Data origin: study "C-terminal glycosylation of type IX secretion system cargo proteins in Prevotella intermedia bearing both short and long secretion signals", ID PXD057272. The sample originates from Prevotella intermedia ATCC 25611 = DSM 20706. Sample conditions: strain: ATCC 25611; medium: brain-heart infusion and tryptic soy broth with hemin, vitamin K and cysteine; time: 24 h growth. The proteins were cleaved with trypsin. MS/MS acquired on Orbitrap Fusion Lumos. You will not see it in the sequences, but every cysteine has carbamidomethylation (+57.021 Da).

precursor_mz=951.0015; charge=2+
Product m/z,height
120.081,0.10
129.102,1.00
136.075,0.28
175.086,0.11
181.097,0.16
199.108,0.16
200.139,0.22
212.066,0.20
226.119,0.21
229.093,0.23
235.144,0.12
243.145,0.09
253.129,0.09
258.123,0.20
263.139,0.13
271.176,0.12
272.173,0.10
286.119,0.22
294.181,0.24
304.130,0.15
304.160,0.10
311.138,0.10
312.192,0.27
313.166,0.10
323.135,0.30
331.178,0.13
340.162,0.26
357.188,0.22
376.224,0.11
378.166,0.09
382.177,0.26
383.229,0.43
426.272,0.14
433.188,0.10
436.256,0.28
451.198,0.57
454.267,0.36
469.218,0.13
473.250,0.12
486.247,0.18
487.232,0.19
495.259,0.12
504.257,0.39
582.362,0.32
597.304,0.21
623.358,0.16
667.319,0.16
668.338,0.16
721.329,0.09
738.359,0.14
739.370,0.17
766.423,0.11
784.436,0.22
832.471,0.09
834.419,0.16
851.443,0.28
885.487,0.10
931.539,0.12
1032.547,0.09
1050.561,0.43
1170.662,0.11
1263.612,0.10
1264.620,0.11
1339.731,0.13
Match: NNKFYAIPTIAAKW[Oxidation]TF (prob. 75%)
Observed mass: 1899.988 Da
Annotated peaks: F immonium 120.081 | Y immonium 136.075 | b2-NH3 212.066 | b2 229.093 | int. AAK 271.176 | int. IPT-H2O 294.181 | int. IPT 312.192 | b3-NH3 340.162 | b3 357.188 | int. FYA 382.177 | int. AIPT 383.229 | y3-H2O 451.198 | int. PTIAA 454.267 | int. AAKW[Oxidation] 473.250 | b4-H2O 486.247 | b4-NH3 487.232 | int. FYAI 495.259 | b4 504.257 | int. PTIAAK 582.362 | y4 597.304 | b5 667.319 | y5 668.338 | b6-NH3 721.329 | b6 738.359 | y6 739.370 | b7-NH3 834.419 | b7 851.443 | y9-H2O 1032.547 | y9 1050.561